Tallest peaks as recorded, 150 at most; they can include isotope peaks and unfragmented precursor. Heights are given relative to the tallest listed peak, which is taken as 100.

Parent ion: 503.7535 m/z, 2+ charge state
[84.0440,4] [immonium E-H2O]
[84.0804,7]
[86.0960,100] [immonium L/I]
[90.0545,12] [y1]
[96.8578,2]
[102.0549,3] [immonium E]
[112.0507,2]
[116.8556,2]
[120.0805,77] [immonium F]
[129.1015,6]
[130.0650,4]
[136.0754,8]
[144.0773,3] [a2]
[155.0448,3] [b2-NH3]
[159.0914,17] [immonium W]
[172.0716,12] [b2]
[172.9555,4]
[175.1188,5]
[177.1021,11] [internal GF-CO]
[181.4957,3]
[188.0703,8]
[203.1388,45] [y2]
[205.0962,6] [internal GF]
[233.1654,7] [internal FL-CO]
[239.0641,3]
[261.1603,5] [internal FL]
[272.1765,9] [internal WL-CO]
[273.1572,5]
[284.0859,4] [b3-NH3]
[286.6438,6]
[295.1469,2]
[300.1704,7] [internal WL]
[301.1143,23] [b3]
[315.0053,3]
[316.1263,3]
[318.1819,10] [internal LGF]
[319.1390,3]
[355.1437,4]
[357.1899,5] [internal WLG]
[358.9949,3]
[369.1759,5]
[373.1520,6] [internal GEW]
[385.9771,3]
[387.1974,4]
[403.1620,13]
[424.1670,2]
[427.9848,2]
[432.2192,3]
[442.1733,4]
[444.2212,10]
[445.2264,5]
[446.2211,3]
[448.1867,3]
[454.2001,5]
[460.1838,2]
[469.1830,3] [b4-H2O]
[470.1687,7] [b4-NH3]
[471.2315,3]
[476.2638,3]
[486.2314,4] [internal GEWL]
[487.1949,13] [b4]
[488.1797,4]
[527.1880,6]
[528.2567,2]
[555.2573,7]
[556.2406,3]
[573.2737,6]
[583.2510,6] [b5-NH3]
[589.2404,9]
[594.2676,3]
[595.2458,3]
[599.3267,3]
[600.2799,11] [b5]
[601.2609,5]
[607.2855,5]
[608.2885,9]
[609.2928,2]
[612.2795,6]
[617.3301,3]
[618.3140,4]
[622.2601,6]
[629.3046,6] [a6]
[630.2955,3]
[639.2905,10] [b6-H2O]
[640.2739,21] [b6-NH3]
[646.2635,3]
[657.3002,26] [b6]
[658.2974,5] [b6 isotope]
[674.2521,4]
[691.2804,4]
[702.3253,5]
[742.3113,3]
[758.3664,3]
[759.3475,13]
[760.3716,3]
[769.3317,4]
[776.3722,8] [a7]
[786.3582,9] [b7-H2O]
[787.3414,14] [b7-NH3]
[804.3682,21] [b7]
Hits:
1) NGEWLGFLA (99%)
Mods: none
Elemental formula: C48H67N11O13
Monoisotopic mass: 1005.4920 Da
Precursor mass error: +0.5 ppm
Intensity explained: 65%
Bonds covered: 7 of 8
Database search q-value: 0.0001
Order taken from the database: N1-G2
Probable co-eluting peptide: KVASSGSPWYGPDR/3 at m/z 502.92, with y1 (175.1188) | y3 (387.1974) | y4 (444.2212) | y5 (607.2855) | b7 (617.3301)

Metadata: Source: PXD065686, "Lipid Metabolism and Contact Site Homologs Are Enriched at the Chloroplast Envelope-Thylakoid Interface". Sample: Lathyrus oleraceus. Recorded for this sample: material: chloroplast membrane fraction; extract: sucrose gradient membrane fraction, in-gel tryptic digest. The protease used was trypsin. The measurements were made on Orbitrap Eclipse.